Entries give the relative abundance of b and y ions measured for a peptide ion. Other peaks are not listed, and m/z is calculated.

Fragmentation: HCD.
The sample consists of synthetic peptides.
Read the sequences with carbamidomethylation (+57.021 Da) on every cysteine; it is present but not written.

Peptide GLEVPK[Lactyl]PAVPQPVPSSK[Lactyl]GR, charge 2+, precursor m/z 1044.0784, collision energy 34
171.113,28 [b2]
175.119,33 [y1]
232.140,10 [y2]
300.155,32 [b3]
696.386,10 [y13 2+]
696.393,10 [b6]
703.373,12 [y6]
899.495,16 [y8]
1124.606,100 [y10]
1391.764,56 [y13]
1688.933,22 [y15]

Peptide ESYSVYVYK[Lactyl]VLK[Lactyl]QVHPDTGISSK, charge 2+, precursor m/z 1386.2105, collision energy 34
147.113,4 [y1]
217.082,5 [b2]
234.145,3 [y2]
321.177,21 [y3]
380.145,7 [b3]
434.261,3 [y4]
467.177,8 [b4]
491.282,5 [y5]
566.246,9 [b5]
592.330,26 [y6]
707.357,13 [y7]
729.309,10 [b6]
804.410,100 [y8]
828.377,6 [b7]
941.469,45 [y9]
972.525,2 [y16 2+]
991.441,2 [b8]
1022.060,3 [y17 2+]
1040.537,15 [y10]
1103.591,4 [y18 2+]
1168.596,18 [y11]
1169.584,8 [b19 2+]
1191.557,4 [b9]
1290.625,2 [b10]
1368.712,31 [y12]
1481.796,30 [y13]
1580.864,26 [y14]
1780.980,15 [y15]
1944.044,16 [y16]

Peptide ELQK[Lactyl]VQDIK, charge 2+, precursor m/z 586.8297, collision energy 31
147.113,73 [y1]
243.134,22 [b2]
260.197,72 [y2]
301.679,1 [y5 2+]
371.193,15 [b3]
375.224,44 [y3]
401.737,1 [y6 2+]
465.766,11 [y7 2+]
503.282,81 [y4]
522.308,6 [y8 2+]
571.309,11 [b4]
602.351,100 [y5]
670.377,1 [b5]
798.436,1 [b6]
802.467,83 [y6]
930.525,47 [y7]
1043.609,2 [y8]

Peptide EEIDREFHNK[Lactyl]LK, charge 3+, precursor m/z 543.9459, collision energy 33
147.113,90 [y1]
259.092,29 [b2]
260.197,50 [y2]
356.211,45 [y5 2+]
429.745,25 [y6 2+]
460.211,3 [b7 2+]
460.313,33 [y3]
528.741,7 [b8 2+]
572.317,41 [y8 2+]
574.356,94 [y4]
585.762,21 [b9 2+]
629.831,53 [y9 2+]
643.305,11 [b5]
685.820,10 [b10 2+]
686.373,100 [y10 2+]
711.415,33 [y5]
742.362,16 [b11 2+]
750.894,38 [y11 2+]
772.347,21 [b6]
858.483,11 [y6]
919.416,24 [b7]
987.526,6 [y7]
1056.474,6 [b8]
1170.517,27 [b9]

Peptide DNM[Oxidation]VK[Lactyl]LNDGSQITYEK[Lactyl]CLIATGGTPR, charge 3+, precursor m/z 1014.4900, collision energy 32
175.119,31 [y1]
230.077,7 [b2]
272.172,77 [y2]
373.219,22 [y3]
377.113,36 [b3]
430.241,20 [y4]
452.216,3 [b7 2+]
476.181,16 [b4]
487.262,51 [y5]
538.240,5 [b9 2+]
581.756,2 [b10 2+]
588.310,43 [y6]
659.347,100 [y7]
676.297,45 [b5]
687.856,100 [y12 2+]
702.327,4 [b12 2+]
752.851,1 [b13 2+]
772.431,40 [y8]
789.381,24 [b6]
819.911,2 [y14 2+]
834.383,2 [b14 2+]
885.515,18 [y9]
903.424,3 [b7]
1045.546,7 [y10]
1075.472,6 [b9]
1162.505,1 [b10]
1278.104,12 [b21 2+]
1403.647,6 [b12]
1434.176,4 [b25 2+]
1504.695,1 [b13]
1537.768,2 [y13]
1667.758,2 [b14]

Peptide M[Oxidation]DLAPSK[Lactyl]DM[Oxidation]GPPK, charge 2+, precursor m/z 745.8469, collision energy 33
147.113,12 [y1]
244.166,5 [y2]
263.070,60 [b2]
341.218,18 [y3]
376.154,100 [b3]
398.240,7 [y4]
447.191,13 [b4]
474.229,2 [y8 2+]
522.755,18 [y9 2+]
545.275,11 [y5]
558.274,6 [y10 2+]
631.276,2 [b6]
660.302,4 [y6]
860.418,4 [y7]
947.450,7 [y8]
1044.503,92 [y9]
1115.540,25 [y10]